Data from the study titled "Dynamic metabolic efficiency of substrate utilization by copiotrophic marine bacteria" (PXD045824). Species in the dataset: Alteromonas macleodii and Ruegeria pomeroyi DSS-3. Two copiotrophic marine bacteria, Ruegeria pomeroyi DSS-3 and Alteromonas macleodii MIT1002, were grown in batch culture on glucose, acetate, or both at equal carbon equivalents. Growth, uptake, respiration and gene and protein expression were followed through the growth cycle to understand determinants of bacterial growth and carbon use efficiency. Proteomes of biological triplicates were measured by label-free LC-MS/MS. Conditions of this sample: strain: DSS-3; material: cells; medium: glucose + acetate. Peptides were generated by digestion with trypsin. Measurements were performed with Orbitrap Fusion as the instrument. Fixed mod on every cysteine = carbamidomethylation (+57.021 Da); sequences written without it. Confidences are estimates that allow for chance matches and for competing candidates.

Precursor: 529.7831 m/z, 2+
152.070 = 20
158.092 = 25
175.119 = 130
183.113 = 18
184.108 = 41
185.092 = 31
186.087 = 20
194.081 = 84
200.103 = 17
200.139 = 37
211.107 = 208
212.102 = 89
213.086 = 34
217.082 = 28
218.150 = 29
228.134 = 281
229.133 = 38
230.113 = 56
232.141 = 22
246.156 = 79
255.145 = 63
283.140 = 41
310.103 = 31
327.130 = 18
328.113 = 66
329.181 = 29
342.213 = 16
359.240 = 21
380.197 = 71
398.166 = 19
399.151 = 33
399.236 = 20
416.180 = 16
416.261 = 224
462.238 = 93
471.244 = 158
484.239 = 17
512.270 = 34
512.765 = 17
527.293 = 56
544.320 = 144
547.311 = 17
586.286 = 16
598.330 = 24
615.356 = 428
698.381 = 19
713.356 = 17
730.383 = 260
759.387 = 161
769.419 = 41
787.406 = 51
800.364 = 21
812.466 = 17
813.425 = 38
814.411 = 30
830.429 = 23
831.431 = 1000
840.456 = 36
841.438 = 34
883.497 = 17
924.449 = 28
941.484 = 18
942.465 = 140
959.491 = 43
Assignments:
- 175.119: y1
- 246.156: y2
- 359.240: y3
- 416.261: y4
- 544.320: y5
- 615.356: y6
- 730.383: y7
- 831.431: y8
- 959.491: y9
- 228.134: b2
- 329.181: b3
- 158.092: y1-NH3
- 342.213: y3-NH3
- 399.236: y4-NH3
- 527.293: y5-NH3
- 598.330: y6-NH3
- 713.356: y7-NH3
- 814.411: y8-NH3
- 941.484: y9-H2O
- 942.465: y9-NH3
- 471.244: y9-H2O^2+
- 211.107: b2-NH3
- 200.139: a2
- 186.087: internal QG
- 200.103: internal AQ
- 212.102: internal QT-H2O
- 217.082: internal TD
- 230.113: internal QT
- 416.180: internal QTDA
Possible peptides:
1. VQTDAQGLAR (99%)
Mods: none
Chemical formula: C43H75N15O16
Calculated monoisotopic mass: 1057.5516 Da
Precursor mass error: +0.0 ppm
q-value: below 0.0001
From protein: PAN domain protein (SPO0133, Q5LWT4)
Protein positions: 534-543
Measured neutral mass: 1057.552 Da
Stretches of unproven order: none